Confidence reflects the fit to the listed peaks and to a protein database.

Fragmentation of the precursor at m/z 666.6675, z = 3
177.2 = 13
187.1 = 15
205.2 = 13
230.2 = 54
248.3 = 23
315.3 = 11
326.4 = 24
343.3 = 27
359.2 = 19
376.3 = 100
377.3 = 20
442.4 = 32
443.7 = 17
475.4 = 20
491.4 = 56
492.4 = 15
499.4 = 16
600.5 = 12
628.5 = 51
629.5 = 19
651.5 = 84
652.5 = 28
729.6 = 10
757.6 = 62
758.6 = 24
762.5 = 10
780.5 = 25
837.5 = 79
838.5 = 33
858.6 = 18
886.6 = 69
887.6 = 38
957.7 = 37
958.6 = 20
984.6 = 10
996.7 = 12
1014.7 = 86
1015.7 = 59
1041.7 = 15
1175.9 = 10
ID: [TMT6plex]-LVGEEEAGFGEC[Carbamidomethyl]DK[TMT6plex] 99%
Modified residues: a TMT 6/10/11-plex tag on the N-terminus, carbamidomethylation on C12 and a TMT 6/10/11-plex tag on K14 | Cleavages seen: 13 of 13 | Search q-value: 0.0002 | Protein: Endonuclease domain-containing 1 protein (ENDOD1, O94919) | Protein's organism: Homo sapiens | Order not fixed by the main ion series: none
Identified fragments:
* 376.3 = y1
* 491.4 = y2
* 651.5 = y3
* 326.4 = y3²⁺
* 780.5 = y4
* 837.5 = y5
* 984.6 = y6
* 1041.7 = y7
* 343.3 = b1
* 442.4 = b2
* 499.4 = b3
* 628.5 = b4
* 757.6 = b5
* 886.6 = b6
* 957.7 = b7
* 1014.7 = b8
* 762.5 = y4-H2O
* 996.7 = b8-H2O
* 600.5 = a4
* 729.6 = a5
* 858.6 = a6
* 377.3 = y1 M+1
* 492.4 = y2 M+1
* 629.5 = b4 M+1
* 652.5 = y3 M+1
* 758.6 = b5 M+1
* 838.5 = y5 M+1
* 887.6 = b6 M+1
* 958.6 = b7 M+1
* 1015.7 = b8 M+1

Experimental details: The sample is from Homo sapiens. Protease for the digest: trypsin. Mass spectrometer: Orbitrap Fusion. Fragmentation method: HCD. Fragment tolerance: 0.5 m/z.